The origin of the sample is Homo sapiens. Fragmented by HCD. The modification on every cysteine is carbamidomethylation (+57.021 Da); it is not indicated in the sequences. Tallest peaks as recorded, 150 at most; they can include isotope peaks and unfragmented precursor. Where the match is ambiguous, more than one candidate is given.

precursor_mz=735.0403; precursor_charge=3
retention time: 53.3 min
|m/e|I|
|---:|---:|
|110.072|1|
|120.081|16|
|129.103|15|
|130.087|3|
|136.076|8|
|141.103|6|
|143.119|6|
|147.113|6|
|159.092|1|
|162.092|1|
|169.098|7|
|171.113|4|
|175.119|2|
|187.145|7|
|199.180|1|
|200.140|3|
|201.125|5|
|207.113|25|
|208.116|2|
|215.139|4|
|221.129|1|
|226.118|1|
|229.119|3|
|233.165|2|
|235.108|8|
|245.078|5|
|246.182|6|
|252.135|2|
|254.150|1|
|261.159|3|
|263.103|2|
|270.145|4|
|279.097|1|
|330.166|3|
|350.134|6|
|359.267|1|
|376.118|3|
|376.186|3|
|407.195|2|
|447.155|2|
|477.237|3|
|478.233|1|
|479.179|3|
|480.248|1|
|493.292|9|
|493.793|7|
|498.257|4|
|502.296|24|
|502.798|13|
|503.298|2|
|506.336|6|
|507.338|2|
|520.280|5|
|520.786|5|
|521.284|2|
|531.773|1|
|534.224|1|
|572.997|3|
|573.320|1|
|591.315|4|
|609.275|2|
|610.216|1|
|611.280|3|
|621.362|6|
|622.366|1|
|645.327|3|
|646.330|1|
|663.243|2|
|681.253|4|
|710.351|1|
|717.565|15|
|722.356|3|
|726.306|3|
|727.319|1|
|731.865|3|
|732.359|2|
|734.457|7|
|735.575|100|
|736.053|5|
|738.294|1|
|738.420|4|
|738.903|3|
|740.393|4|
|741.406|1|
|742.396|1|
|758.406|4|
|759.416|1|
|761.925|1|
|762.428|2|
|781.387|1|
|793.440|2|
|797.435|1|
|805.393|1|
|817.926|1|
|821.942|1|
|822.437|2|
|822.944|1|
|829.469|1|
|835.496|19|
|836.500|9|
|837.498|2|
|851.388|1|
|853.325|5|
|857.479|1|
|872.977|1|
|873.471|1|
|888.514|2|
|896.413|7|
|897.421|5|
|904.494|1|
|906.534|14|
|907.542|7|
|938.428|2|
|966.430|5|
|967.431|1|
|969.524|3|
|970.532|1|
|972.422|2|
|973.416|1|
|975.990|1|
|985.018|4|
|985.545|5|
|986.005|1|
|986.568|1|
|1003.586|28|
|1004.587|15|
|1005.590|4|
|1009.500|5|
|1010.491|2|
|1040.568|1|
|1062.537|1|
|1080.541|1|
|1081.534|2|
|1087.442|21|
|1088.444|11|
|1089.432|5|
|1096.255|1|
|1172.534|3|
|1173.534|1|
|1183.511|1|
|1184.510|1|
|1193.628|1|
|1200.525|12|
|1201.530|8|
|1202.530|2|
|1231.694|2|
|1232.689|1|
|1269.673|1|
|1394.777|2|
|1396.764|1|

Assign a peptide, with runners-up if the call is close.
SFDEMAKYDLPATIDFIVK
Posterior probability: 99%
Also possible: none in contention

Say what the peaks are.
y1 147.113, y2 246.182, y3 359.267, y4 506.336, y5 621.362, y7 835.496, y8 906.534, y9 1003.586, y9^2 502.296, y11 1231.694, y12 1394.777, y13^2 761.925, b2 235.108, b3 350.134, b4 479.179, b5 610.216, b6 681.253, b8 972.422, b9 1087.442, b10 1200.525, y1-H2O 129.103, y1-NH3 130.087, y8-H2O 888.514, y9-NH3 986.568, y9-H2O^2 493.292, y17-H2O^2 975.990, b6-H2O 663.243, b10-NH3 1183.511, a2 207.113, a10 1172.534, int(PA-CO) 141.103, int(PA) 169.098, int(TI-CO) 187.145, int(AK) 200.140, int(DL-CO) 201.125, int(TI) 215.139, int(DL) 229.119, int(FI-CO) 233.165, int(DE) 245.078, int(PAT-H2O) 252.135, int(FI) 261.159, int(FD) 263.103, int(PAT) 270.145, int(YD) 279.097, int(TID) 330.166, int(DEM) 376.118, int(IDF) 376.186, int(KYD) 407.195, int(DEMA) 447.155, int(TIDF) 477.237, int(AKYD) 478.233, int(PATID) 498.257, int(KYDL) 520.280, int(PATIDF) 645.327, immonium F 120.081, immonium Y 136.076, a2 isotope 208.116, y9-H2O^2 isotope 493.793, y9^2 isotope 502.798, y9^2 2nd isotope 503.298, y4 isotope 507.338, int(KYDL) isotope 521.284, y5 isotope 622.366, int(PATIDF) isotope 646.330, y7 isotope 836.500, y7 2nd isotope 837.498, y8 isotope 907.542, y9 isotope 1004.587, y9 2nd isotope 1005.590, b9 isotope 1088.444, a10 isotope 1173.534, b10-NH3 isotope 1184.510, b10 isotope 1201.530, b10 2nd isotope 1202.530, y11 isotope 1232.689

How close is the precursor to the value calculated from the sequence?
The computed m/z is 735.0379; the error is therefore +3.3 ppm.

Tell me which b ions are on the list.
b2, b3, b4, b5, b6, b8, b9 and b10.

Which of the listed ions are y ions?
y1, y2, y3, y4, y5, y7, y8, y9, y11, y12 and y13.

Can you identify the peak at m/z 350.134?
You are looking at b3 at m/z 350.134, which corresponds to the first 3 residues (SFD), charge 1+.